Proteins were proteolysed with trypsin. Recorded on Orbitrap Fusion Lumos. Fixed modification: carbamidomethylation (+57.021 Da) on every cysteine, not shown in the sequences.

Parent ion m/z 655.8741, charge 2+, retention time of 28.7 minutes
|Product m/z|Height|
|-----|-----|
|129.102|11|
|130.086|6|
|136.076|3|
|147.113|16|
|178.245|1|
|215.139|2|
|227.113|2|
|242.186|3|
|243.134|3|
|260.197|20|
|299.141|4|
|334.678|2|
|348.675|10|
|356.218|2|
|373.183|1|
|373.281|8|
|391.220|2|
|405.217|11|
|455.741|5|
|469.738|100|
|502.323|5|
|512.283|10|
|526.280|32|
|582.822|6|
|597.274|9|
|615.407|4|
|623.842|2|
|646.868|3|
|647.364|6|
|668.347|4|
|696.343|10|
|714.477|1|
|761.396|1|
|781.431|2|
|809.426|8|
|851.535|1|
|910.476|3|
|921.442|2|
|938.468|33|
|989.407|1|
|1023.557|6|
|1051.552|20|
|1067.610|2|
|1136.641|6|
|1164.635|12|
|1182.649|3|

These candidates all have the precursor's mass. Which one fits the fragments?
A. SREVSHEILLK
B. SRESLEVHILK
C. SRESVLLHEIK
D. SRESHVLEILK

D, namely SRESHVLEILK.

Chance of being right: 99%
Peak annotations:
147.113  y1
260.197  y2
373.281  y3
502.323  y4
615.407  y5
714.477  y6
851.535  y7
1067.610  y9
373.183  b3
597.274  b5
299.141  b5²⁺
696.343  b6
348.675  b6²⁺
809.426  b7
405.217  b7²⁺
938.468  b8
469.738  b8²⁺
1051.552  b9
526.280  b9²⁺
1164.635  b10
582.822  b10²⁺
129.102  y1-H2O
130.086  y1-NH3
242.186  y2-H2O
227.113  b2-NH3
921.442  b8-NH3
668.347  a6
781.431  a7
910.476  a8
1023.557  a9
1136.641  a10
646.868  precursor-H2O²⁺
647.364  precursor-NH3²⁺
215.139  int LE-CO
243.134  int LE
356.218  int LEI